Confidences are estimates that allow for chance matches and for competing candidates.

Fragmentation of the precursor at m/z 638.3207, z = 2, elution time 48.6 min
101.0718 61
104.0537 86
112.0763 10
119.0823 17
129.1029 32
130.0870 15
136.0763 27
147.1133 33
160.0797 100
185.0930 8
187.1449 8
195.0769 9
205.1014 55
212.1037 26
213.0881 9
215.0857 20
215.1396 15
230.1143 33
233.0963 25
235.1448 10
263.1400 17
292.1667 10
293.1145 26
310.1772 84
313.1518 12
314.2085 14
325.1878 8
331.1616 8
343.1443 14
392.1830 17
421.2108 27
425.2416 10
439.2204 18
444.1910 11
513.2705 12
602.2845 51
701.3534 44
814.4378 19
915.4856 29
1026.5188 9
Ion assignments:
mz,ion
101.0718,imm. Q
104.0537,imm. M
129.1029,y1-H2O
130.0870,y1-NH3
136.0763,imm. Y
147.1133,y1
187.1449,internal TI-CO
205.1014,a2
212.1037,internal TQ-H2O
215.0857,b2-H2O
215.1396,internal TI
230.1143,internal TQ
233.0963,b2
235.1448,internal VY-CO
263.1400,internal VY
292.1667,y2-H2O
293.1145,internal YE
310.1772,y2
313.1518,internal TQT-H2O
314.2085,internal TIV
331.1616,internal TQT
343.1443,b3-H2O
392.1830,internal VYE
421.2108,y3-H2O
439.2204,y3
444.1910,b4-H2O
513.2705,y8-H2O++
602.2845,y4
701.3534,y5
814.4378,y6
915.4856,y7
1026.5188,y8-NH3
Interpretation: MTQTIVYEYK
Reliability: near certain, 99%
PTMs: none
Mass error: +4.1 ppm
Explained intensity: 83%
Bonds covered: 8 of 9
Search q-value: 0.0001
From protein: Nitrite oxidoreductase subunit B (narH, Q1PZD5)
Position in protein: 347-356

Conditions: Species listed for the study: Candidatus Kuenenia stuttgartensis and Candidatus Brocadia sapporoensis. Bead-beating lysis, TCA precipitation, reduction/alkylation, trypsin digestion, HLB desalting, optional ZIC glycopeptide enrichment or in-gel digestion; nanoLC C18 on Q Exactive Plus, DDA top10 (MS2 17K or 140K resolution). Conditions of this sample: material: enrichment culture biomass. Cleavage enzyme: trypsin. How were the ions fragmented? By HCD.